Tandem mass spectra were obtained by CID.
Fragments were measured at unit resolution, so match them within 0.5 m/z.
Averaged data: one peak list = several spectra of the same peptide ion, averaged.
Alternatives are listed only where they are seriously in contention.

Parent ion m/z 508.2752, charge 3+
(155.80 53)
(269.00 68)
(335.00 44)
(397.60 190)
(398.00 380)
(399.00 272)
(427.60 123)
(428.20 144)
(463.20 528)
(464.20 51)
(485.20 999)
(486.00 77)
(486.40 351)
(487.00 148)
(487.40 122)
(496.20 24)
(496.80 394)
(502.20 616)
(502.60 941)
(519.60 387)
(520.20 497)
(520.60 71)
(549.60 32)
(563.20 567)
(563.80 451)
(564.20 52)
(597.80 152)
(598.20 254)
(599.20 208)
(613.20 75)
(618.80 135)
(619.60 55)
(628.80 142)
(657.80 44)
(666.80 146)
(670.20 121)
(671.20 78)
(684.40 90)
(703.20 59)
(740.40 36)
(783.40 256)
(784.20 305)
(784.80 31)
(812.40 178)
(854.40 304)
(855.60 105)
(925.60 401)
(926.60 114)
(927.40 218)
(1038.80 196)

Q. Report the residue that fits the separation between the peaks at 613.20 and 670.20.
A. Observed difference: 57.00. Matching residue: glycine (G). Residue mass: 57.02.

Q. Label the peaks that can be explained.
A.
269.00 → y(2) +LH
398.00 → y(3) +E
485.20 → y(4) +S
598.20 → y(5) +L
740.40 → y(7) +AA
613.20 → b(6)
670.20 → b(7) +G
783.40 → b(8) +L
854.40 → b(9) +A
428.20 → b(9)++
925.60 → b(10) +A
463.20 → b(10)++
1038.80 → b(11) +L
520.20 → b(11)++
563.20 → b(12)++ +S
684.40 → b(14)++ +EL
618.80 → b(13)-H2O++
502.60 → parent-H2O+++
855.60 → b(9) M+1
926.60 → b(10) M+1

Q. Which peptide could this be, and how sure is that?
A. {"IDDLVGGLAALSELH": 0.99}

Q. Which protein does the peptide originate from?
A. Hemoglobin subunit alpha (hbaa1, Q90487), residues 75 to 89.

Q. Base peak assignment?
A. The m/z 485.20 peak is y(4), meaning the last 4 residues (SELH), charge 1+.

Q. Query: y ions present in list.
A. y2, y3, y4, y5 and y7.

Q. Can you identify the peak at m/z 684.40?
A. At m/z 684.40 the ion is b(14)++, which denotes the first 14 residues (IDDLVGGLAALSEL), charge 2+.